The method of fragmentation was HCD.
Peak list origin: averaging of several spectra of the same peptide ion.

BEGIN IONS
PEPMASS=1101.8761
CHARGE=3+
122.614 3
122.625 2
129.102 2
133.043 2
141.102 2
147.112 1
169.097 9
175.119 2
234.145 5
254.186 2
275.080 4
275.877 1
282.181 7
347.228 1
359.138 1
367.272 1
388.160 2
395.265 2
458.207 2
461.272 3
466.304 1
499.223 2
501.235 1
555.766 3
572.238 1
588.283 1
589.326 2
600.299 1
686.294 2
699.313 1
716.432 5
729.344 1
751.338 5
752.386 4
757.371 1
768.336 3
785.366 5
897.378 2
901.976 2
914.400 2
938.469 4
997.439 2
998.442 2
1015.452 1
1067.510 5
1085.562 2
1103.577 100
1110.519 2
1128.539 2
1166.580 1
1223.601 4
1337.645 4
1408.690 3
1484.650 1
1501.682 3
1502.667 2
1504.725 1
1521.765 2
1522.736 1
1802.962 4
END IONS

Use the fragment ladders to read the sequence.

Precursor neutral mass is 3302.606 Da (m/z 1101.8761, charge state 3+).

y series, read from the C-terminus, starting from water plus a proton (19.018):
y1 147.112: +128.094 = K
y2 234.145: +87.033 = S
y3 347.228: +113.083 = L/I
y4 461.272: +114.044 = N
y5 589.326: +128.054 = Q
y6 752.386: +163.060 = Y
y7 938.469: +186.083 = W
y8 1067.510: +129.041 = E
y9 1166.580: +99.070 = V
y10 1223.601: +57.021 = G
y11 1337.645: +114.044 = N
y12 1408.690: +71.045 = A
y13 1521.765: +113.075 = L/I
Last y ion to MH+: 1781.85 = residues left unassigned

b series read N-terminus first; origin at a proton (1.007):
b? 359.138: +358.131 = residues left unassigned
b? 458.207: +99.069 = V
b? 686.294: +228.087 = a gap that may be M + P, or N + N (this step gives no order)
b? 785.366: +99.072 = V
b? 914.400: +129.034 = E
b? 1015.452: +101.052 = T
b? 1128.539: +113.087 = L/I
b? 1501.682: +373.143 = residues left unassigned

Given the precursor mass, the b ion at 1501.682 and the y ion at 1521.765 break bonds that are 281.17 apart: residues left unassigned

What the steps support is <gap 358.131>V<gap 228.087>VETL<gap 373.143><gap 281.17>LANGVEWYQNLSK; they leave the rest open. Mass does not tell L from I, so L stands for either.

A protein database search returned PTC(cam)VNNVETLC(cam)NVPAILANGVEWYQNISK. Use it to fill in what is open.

358.131: PTC(cam), 358.131 by calculation
228.087: NN, 228.086 by calculation
373.143: C(cam)NV, 373.142 by calculation
281.17: PAI, 281.174 by calculation
Whole peptide: calculated 3302.606 Da, measured 3302.606.

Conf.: very strong
Peak assignments: [(282.181, "int(PAI)"), (785.366, "b7"), (1067.510, "y8"), (234.145, "y2"), (1802.962, "y16"), (938.469, "y7"), (1223.601, "y10"), (752.386, "y6"), (1337.645, "y11"), (1408.690, "y12"), (1501.682, "b13"), (461.272, "y4"), (768.336, "b7-NH3"), (458.207, "b4"), (914.400, "b8"), (1521.765, "y13"), (589.326, "y5"), (686.294, "b6"), (388.160, "int(LC(cam)N)"), (1128.539, "b10"), (901.976, "y16++"), (1110.519, "b10-H2O"), (395.265, "int(PAIL)"), (997.439, "b9-H2O"), (129.102, "y1-H2O"), (1502.667, "b13 isotope"), (897.378, "b8-NH3"), (133.043, "imm. C(cam)"), (466.304, "int(PAILA)"), (359.138, "b3"), (1015.452, "b9"), (347.228, "y3"), (1484.650, "b13-NH3"), (757.371, "a7"), (147.112, "y1"), (1166.580, "y9"), (1504.725, "y13-NH3")]